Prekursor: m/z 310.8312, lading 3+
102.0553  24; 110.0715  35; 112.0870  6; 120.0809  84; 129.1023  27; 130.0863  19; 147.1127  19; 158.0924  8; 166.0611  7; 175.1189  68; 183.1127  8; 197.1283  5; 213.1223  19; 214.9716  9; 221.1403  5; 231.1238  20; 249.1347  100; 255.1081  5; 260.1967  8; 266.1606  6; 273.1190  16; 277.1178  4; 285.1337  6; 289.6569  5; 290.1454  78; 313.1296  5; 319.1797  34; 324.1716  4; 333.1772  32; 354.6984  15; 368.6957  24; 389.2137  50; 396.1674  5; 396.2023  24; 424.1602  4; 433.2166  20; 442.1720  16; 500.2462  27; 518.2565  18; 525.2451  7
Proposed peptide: KHFEVDR
ID confidence: almost certain
Modifications: none | Theoretical neutral mass: 929.4719 Da | Matched intensity: 64% | Bonds covered: 5 of 6 | Measured neutral mass: 929.472 Da | Residues the ladder does not order: K1-H2
Ion assignments:
102.0553  24 "immonium E"; 110.0715  35 "immonium H"; 112.0870  6 "immonium R-NH3"; 120.0809  84 "immonium F"; 129.1023  27 "?"; 130.0863  19 "?"; 147.1127  19 "?"; 158.0924  8 "y1-NH3"; 166.0611  7 "?"; 175.1189  68 "y1"; 183.1127  8 "?"; 197.1283  5 "?"; 213.1223  19 "?"; 214.9716  9 "?"; 221.1403  5 "?"; 231.1238  20 "?"; 249.1347  100 "b2-NH3"; 255.1081  5 "?"; 260.1967  8 "?"; 266.1606  6 "b2"; 273.1190  16 "y2-NH3"; 277.1178  4 "FE internal"; 285.1337  6 "HF internal"; 289.6569  5 "?"; 290.1454  78 "y2"; 313.1296  5 "?"; 319.1797  34 "?"; 324.1716  4 "?"; 333.1772  32 "?"; 354.6984  15 "?"; 368.6957  24 "?"; 389.2137  50 "y3"; 396.1674  5 "?"; 396.2023  24 "b3-NH3"; 424.1602  4 "?"; 433.2166  20 "?"; 442.1720  16 "?"; 500.2462  27 "y4-H2O"; 518.2565  18 "y4"; 525.2451  7 "b4-NH3"

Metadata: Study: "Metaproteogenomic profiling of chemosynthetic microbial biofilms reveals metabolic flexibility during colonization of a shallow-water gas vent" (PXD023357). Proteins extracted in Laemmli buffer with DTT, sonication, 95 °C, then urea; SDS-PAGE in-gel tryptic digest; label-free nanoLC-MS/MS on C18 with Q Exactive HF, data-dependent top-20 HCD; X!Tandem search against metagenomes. The sample: organism: microbial mat metagenome (Epsilon- and Gammaproteobacteria); material: filamentous microbial biofilm; setting: shallow-water marine gas vent, about 3 m depth; extract: total protein, Laemmli buffer and urea, in-gel trypsin digest; method: label-free nanoLC-MS/MS, C18, Q Exactive HF, data-dependent acquisition. Peptides were produced with trypsin as the protease.